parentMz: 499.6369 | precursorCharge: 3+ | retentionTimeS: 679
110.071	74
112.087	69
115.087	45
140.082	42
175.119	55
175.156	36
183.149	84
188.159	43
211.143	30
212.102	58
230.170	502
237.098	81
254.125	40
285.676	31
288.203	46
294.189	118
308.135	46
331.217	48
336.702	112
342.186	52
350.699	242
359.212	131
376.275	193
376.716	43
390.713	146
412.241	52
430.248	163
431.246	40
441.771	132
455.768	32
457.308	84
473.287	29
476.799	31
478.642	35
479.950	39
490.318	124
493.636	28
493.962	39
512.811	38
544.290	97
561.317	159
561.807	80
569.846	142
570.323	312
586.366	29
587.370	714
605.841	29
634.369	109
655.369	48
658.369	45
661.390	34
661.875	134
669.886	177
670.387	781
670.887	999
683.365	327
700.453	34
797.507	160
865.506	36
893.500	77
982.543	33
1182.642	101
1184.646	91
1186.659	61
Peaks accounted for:
376.275  y1 +K(tmt)
490.318  y2 +N
587.370  y3 +P
294.189  y3 2+
700.453  y4 +L
797.507  y5 +P
569.846  y8 2+ +ANR
359.212  b1 +(tmt)-E
430.248  b2 +A
544.290  b3 +N
350.699  b4 2+ +R
455.768  b6 2+ +PL
561.317  b8 2+ +PN
473.287  y2-NH3
285.676  y3-NH3 2+
412.241  b2-H2O
683.365  b4-NH3
342.186  b4-NH3 2+
390.713  b5-NH3 2+
893.500  b6-NH3
331.217  a1
493.636  precursor-H2O 3+
493.962  precursor-NH3 3+
112.087  imm(R-NH3)
230.170  tag ion
First choice: (tmt)-EANRPLPNK(tmt) (99%)
Chemical formula: C60[13C]8H115N17[15N]2O18; Calculated monoisotopic mass: 1495.8877 Da; Error: +0.8 ppm; Backbone bonds with an ion: 8 of 8; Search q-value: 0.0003; Taxon: Gallus gallus; Measured neutral mass: 1495.889 Da; Residues the ladder does not order: none

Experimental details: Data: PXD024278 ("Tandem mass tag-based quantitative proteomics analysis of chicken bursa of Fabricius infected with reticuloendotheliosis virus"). Material from Gallus gallus was analysed. Experimental condition: strain: specific-pathogen-free chicken; material: bursa of Fabricius; fraction: 5. Digestion was done with trypsin. The instrument in this experiment was Q Exactive Plus; ions were fragmented by HCD.